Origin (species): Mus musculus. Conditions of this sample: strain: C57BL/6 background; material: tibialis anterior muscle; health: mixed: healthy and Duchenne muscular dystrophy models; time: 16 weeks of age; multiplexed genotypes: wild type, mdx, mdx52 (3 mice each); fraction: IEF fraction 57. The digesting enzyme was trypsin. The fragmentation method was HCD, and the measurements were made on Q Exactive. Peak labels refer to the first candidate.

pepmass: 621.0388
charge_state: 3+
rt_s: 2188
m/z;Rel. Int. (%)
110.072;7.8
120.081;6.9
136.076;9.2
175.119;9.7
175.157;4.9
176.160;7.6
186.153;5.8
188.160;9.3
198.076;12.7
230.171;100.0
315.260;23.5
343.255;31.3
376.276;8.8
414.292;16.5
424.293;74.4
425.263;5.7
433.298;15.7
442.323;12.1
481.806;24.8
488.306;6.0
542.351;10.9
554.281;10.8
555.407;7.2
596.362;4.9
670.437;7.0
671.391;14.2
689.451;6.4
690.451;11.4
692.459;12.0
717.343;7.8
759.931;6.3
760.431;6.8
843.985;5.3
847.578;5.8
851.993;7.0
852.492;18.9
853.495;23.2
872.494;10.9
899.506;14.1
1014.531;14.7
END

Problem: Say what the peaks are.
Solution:
* 376.276 = y1
* 433.298 = y2
* 847.578 = y4
* 424.293 = y4^2
* 481.806 = y5^2
* 759.931 = y10^2
* 343.255 = b1
* 414.292 = b2
* 542.351 = b3
* 671.391 = b4
* 899.506 = b6
* 1014.531 = b7
* 315.260 = a1
* 230.171 = tag ion
* 760.431 = y10^2 13C

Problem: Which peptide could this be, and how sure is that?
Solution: (+229.16)-LAQELDDGK(+229.16)GK(+229.16) [firm, 99%]

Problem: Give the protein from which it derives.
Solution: Phosphoacetylglucosamine mutase (Pgm3, Q9CYR6), residues 390 to 400.

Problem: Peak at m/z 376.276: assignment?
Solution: The ion y1 accounts for m/z 376.276: the last residue (K), charge 1+.